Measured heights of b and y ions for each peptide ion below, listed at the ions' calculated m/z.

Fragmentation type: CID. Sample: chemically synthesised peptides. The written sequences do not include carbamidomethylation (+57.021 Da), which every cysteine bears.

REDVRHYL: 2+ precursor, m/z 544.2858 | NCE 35
286.151	60	b(2)
295.165	40	y(2)
328.677	110	b(5)^2
344.200	10	y(5)^2
397.207	150	b(6)^2
401.178	999	b(3)
401.714	120	y(6)^2
432.224	130	y(3)
466.235	90	y(7)^2
478.738	440	b(7)^2
500.246	50	b(4)
588.325	20	y(4)
656.347	130	b(5)
687.394	949	y(5)
802.421	50	y(6)
931.463	40	y(7)

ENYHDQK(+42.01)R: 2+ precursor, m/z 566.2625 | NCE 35
175.119	90	y(1)
244.093	120	b(2)
272.611	40	b(4)^2
345.224	150	y(2)
363.188	639	y(5)^2
394.154	20	b(6)^2
407.156	80	b(3)
444.720	649	y(6)^2
473.283	829	y(3)
479.207	170	b(7)^2
501.741	589	y(7)^2
544.215	999	b(4)
588.310	809	y(4)
659.242	250	b(5)
725.369	709	y(5)
787.301	70	b(6)
888.432	240	y(6)
957.406	150	b(7)
1002.475	10	y(7)

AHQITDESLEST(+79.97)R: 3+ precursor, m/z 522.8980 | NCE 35
175.119	30	y(1)
209.103	30	b(2)
276.150	20	b(5)^2
286.607	40	y(4)^2
333.664	30	b(6)^2
337.162	40	b(3)
343.149	230	y(5)^2
356.133	50	y(2)
386.665	180	y(6)^2
398.185	90	b(7)^2
441.701	220	b(8)^2
443.165	599	y(3)
450.246	80	b(4)
451.187	90	y(7)^2
498.243	709	b(9)^2
508.700	110	y(8)^2
551.294	60	b(5)
559.224	40	y(9)^2
562.765	400	b(10)^2
572.208	999	y(4)
606.281	110	b(11)^2
615.766	20	y(10)^2
666.321	60	b(6)
679.795	10	y(11)^2
685.292	250	y(5)
696.788	20	b(12)^2
772.324	110	y(6)
795.363	160	b(7)
882.395	200	b(8)
995.479	30	b(9)